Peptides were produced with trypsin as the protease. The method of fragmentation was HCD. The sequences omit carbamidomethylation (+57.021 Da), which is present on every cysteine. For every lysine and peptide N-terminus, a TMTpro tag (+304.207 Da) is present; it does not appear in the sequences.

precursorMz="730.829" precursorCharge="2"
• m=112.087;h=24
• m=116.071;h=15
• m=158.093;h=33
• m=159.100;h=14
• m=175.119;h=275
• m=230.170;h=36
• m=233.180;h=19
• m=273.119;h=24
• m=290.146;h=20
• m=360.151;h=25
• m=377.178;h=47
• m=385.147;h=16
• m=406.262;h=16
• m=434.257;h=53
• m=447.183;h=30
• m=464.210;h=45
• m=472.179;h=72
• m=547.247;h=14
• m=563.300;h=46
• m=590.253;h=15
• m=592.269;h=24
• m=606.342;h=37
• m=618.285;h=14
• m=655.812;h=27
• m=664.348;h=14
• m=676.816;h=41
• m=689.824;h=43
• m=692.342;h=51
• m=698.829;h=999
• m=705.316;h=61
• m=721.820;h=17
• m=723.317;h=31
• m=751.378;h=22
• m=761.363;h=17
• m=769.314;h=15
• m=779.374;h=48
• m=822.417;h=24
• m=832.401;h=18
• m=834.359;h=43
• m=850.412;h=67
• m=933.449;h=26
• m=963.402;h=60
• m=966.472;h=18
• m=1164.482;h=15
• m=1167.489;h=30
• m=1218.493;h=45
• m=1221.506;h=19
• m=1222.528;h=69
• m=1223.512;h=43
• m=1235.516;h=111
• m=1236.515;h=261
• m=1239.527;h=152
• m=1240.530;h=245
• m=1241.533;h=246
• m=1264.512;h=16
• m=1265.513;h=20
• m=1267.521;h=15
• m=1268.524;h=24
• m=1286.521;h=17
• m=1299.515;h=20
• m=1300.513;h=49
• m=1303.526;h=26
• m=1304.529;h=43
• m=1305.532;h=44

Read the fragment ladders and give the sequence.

The precursor at m/z 730.829 with charge 2+ has a neutral mass of 1459.643 Da.

From the C-terminus, the y series, with water plus one proton (19.018) as its origin:
y1 175.119: +156.101 = R
y2 290.146: +115.027 = D
y3 377.178: +87.032 = S
y4 464.210: +87.032 = S
y? 769.314: +305.104 = a gap, left open
Intact peptide (MH+) less the final y ion: 691.34 = a gap, left open

The b series is read from the N-terminus and starts from a proton (1.007):
b1 434.257: +433.250 = E with the terminal +304.21
b2 563.300: +129.043 = E
b3 692.342: +129.042 = E
b4 779.374: +87.032 = S
b5 850.412: +71.038 = A

The complement of y 464.210 lies 147.04 from b 850.412: M(+15.99)

The spectrum matches EEESAM(ox)SSDR, whose calculated mass is 1459.642 Da.

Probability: 99%
What each peak is: 698.829 precursor-CH4SO^2+, 175.119 y1, 850.412 b5, 705.316 y7-CH4SO, 963.402 y9-CH4SO, 434.257 b1, 692.342 b3, 779.374 b4, 377.178 y3, 563.300 b2, 464.210 y4, 834.359 y8-CH4SO, 158.093 y1-NH3, 447.183 y4-NH3, 933.449 b6-CH4SO, 360.151 y3-NH3, 822.417 a5, 273.119 y2-NH3, 1268.524 b9-H2O, 112.087 immonium R-NH3, 751.378 a4, 290.146 y2, 832.401 b5-H2O, 761.363 b4-H2O, 721.820 precursor-H2O^2+, 406.262 a1, 769.314 y7, 547.247 y5-CH4SO, 618.285 y6-CH4SO, 664.348 a3